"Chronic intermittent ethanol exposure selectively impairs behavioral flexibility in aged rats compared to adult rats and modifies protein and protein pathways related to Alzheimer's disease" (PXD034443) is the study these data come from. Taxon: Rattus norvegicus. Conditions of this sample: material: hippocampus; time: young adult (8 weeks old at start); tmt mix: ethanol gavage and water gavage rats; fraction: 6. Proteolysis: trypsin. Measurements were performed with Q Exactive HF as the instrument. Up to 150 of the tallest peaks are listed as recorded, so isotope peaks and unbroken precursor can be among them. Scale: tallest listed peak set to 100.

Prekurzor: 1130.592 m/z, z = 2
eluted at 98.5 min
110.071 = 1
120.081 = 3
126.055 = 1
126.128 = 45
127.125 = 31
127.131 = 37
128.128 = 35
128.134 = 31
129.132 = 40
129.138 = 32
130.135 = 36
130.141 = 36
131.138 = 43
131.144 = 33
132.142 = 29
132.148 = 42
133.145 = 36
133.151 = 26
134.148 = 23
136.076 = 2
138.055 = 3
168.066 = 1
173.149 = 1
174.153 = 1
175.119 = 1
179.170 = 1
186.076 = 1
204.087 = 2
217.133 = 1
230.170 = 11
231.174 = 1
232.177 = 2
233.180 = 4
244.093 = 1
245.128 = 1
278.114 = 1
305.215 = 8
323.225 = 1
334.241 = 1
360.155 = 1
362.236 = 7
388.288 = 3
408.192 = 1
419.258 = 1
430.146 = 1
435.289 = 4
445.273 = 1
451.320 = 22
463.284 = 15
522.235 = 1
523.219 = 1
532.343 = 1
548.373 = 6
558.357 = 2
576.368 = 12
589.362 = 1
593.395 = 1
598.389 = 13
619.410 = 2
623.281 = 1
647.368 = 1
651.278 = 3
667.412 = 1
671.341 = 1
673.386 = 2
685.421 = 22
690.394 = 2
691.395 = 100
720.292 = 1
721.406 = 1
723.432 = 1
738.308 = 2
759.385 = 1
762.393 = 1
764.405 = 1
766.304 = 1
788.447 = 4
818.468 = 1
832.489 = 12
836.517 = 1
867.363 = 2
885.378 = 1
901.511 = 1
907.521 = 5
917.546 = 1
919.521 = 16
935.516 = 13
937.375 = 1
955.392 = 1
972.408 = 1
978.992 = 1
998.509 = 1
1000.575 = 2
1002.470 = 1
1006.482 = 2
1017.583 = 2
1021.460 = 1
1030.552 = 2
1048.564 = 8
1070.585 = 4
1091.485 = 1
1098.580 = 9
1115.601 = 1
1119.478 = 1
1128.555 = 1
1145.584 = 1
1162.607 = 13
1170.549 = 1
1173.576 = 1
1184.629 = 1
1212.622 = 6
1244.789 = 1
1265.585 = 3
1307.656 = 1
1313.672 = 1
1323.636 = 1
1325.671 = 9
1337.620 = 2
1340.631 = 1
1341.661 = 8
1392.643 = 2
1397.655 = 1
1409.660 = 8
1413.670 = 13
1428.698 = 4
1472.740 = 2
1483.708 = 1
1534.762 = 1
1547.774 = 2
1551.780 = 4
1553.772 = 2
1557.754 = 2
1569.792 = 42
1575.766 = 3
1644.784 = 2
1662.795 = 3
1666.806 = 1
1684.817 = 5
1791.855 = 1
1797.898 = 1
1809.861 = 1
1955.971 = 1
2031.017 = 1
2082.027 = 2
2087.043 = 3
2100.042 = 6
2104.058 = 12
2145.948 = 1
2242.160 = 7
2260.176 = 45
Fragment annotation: immonium F = 120.081 | reporter = 126.128 | reporter = 127.125 | reporter = 127.131 | reporter = 128.128 | reporter = 128.134 | reporter = 129.132 | reporter = 129.138 | reporter = 130.135 | reporter = 130.141 | reporter = 131.138 | reporter = 131.144 | reporter = 132.142 | reporter = 132.148 | reporter = 133.145 | reporter = 133.151 | reporter = 134.148 | immonium Y = 136.076 | internal-PF-CO = 217.133 | internal-NE = 244.093 | internal-PF = 245.128 | internal-YN = 278.114 | tag ion = 305.215 | a1 = 334.241 | internal-DPF = 360.155 | b1 = 362.236 | internal-PFY = 408.192 | a2 = 435.289 | b2-H2O = 445.273 | y1 = 451.320 | b2 = 463.284 | internal-PFYN = 522.235 | internal-DPFY = 523.219 | a3 = 548.373 | b3-H2O = 558.357 | b3 = 576.368 | y2 = 598.389 | internal-PFYNE = 651.278 | y3-H2O = 667.412 | b4-H2O = 673.386 | y3 = 685.421 | b4 = 691.395 | internal-PFYNES = 738.308 | b5 = 788.447 | y4 = 832.489 | y5-H2O = 901.511 | a6 = 907.521 | y5 = 919.521 | b6 = 935.516 | y6-H2O = 1030.552 | y6 = 1048.564 | a7 = 1070.585 | b7 = 1098.580 | y7-NH3 = 1145.584 | y7 = 1162.607 | a8 = 1184.629 | b8 = 1212.622 | y8-H2O = 1307.656 | a9 = 1313.672 | y8 = 1325.671 | b9 = 1341.661 | b10 = 1428.698 | y9 = 1472.740 | a11 = 1547.774 | y10-H2O = 1551.780 | b11-H2O = 1557.754 | y10 = 1569.792 | b11 = 1575.766 | b12-H2O = 1644.784 | b12 = 1662.795 | y11-H2O = 1666.806 | y11 = 1684.817 | b13-H2O = 1791.855 | y12 = 1797.898 | b13 = 1809.861 | p = 2260.176
Sequence: [TMTpro]-GTIDPFYNESFSFK[TMTpro]
Posterior probability: 0.99
Formula: C94[13C]14H156N18[15N]4O30
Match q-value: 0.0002
Protein: Synaptotagmin-17 (Syt17, Q62807)
Location: 382-395
Precursor neutral mass: 2259.169 Da
Order not shown by the fragments: none